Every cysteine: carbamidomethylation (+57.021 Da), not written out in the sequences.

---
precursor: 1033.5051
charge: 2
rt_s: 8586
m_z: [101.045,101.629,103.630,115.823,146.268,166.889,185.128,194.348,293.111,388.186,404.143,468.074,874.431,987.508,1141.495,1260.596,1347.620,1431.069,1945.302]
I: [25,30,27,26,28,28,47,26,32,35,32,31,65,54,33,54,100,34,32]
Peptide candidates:
- LAEEYLSSDALGDANADAIK (confidence 90%)
Modifications: none
Elemental formula: C88H140N22O35
Error: +5.1 ppm
Intensity explained: 47%
Cleavages seen: 5 of 19
From protein: Ribulose bisphosphate carboxylase/oxygenase activase, chloroplastic (LOC112290569, A9RES5)
Residues: 411-430
Organism: Physcomitrium patens
Specificity: one end was not made by the enzyme
Identified fragments: 185.128 (b2), 293.111 (int EY), 874.431 (y9), 987.508 (y10), 1260.596 (y13), 1347.620 (y14)

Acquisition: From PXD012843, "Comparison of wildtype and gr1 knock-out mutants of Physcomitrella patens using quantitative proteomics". Source species: Physcomitrium patens. 15N metabolic labelling of protonema, mill homogenisation, SDS extraction, FASP tryptic digestion; nanoLC C18 50 cm gradient on Q Exactive Plus, positive mode, top-12 HCD data-dependent acquisition. Conditions of this sample: material: protonema; treatment: high light; time: 1 h; mixed genotypes: wild type background (plastid roGFP2 sensor line) and gr1 knockout. Cleavage enzyme: trypsin. Spectra were acquired by HCD fragmentation.